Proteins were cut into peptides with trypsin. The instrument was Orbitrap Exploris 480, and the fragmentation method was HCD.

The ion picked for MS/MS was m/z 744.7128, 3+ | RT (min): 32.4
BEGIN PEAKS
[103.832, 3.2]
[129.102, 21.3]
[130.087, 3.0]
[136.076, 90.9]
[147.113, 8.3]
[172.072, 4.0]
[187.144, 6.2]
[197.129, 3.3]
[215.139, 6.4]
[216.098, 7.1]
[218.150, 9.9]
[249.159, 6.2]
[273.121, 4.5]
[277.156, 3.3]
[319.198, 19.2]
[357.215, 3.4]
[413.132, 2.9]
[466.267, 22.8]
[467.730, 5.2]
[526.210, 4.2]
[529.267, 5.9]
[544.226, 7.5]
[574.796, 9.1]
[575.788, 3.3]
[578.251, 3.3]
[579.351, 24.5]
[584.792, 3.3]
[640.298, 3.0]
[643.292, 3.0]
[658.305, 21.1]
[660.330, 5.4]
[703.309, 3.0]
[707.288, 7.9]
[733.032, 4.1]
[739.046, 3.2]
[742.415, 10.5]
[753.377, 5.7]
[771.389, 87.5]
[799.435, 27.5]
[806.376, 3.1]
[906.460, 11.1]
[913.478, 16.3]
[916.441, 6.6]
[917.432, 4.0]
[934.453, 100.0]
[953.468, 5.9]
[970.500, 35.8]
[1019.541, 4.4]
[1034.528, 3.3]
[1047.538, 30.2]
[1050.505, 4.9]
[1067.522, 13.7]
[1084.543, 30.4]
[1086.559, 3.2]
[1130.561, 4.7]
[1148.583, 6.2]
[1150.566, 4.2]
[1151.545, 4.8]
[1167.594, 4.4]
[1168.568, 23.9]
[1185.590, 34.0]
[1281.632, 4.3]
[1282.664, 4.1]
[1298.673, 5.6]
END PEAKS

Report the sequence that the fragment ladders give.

The precursor sits at m/z 744.7128 with charge 3+, so the neutral mass is 2231.117 Da.

y ions read from the C-terminal end; the starting point is water plus a proton (19.018):
y1 147.113: +128.095 = K
y2 218.150: +71.037 = A
y3 319.198: +101.048 = T
y4 466.267: +147.069 = F
y5 579.351: +113.084 = L/I
y6 742.415: +163.064 = Y
y7 799.435: +57.020 = G
y8 913.478: +114.043 = N
y9 970.500: +57.022 = G
y10 1084.543: +114.043 = N
y11 1185.590: +101.047 = T
y12 1298.673: +113.083 = L/I
Difference between MH+ and the last y ion: 933.45 = residues left unassigned

With a proton (1.007) as the starting point, the b ladder from the N-terminus reads:
b ion 357.215: +356.208 = residues left unassigned
b ion 529.267: +172.052 = maybe D + G; order not shown
b ion 658.305: +129.038 = E
b ion 771.389: +113.084 = L/I
b ion 934.453: +163.064 = Y
b ion 1047.538: +113.085 = L/I
b ion 1148.583: +101.045 = T

Together the steps give {356.208}{172.052}ELYLTNGNGYLFTAK, with each open stretch written as its mass. Leu and Ile weigh the same, so both are written L.

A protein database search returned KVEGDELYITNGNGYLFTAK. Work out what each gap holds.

Gap 356.208 -> KVE (356.206)
Gap 172.052 -> GD (172.048)
The peptide's calculated mass is 2231.111 Da.

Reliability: 99%
Marked peaks:
y1-H2O	129.102
y1-NH3	130.087
imm Y	136.076
y1	147.113
internal NG	172.072
internal IT-CO	187.144
internal IT-H2O	197.129
internal IT	215.139
internal TN	216.098
y2	218.150
internal LY-CO	249.159
internal TNG	273.121
internal LY	277.156
y3	319.198
b3	357.215
y4	466.267
b8++	467.730
b5	529.267
b10++	574.796
y5	579.351
y11-NH3++	584.792
b6-H2O	640.298
b6	658.305
b12++	660.330
y6	742.415
b7-H2O	753.377
b7	771.389
y7	799.435
a8	906.460
y8	913.478
b8-H2O	916.441
b8-NH3	917.432
b8	934.453
y9-NH3	953.468
y9	970.500
a9	1019.541
b9	1047.538
y10-NH3	1067.522
y10	1084.543
b10	1148.583
y11-NH3	1168.568
y11	1185.590
y12	1298.673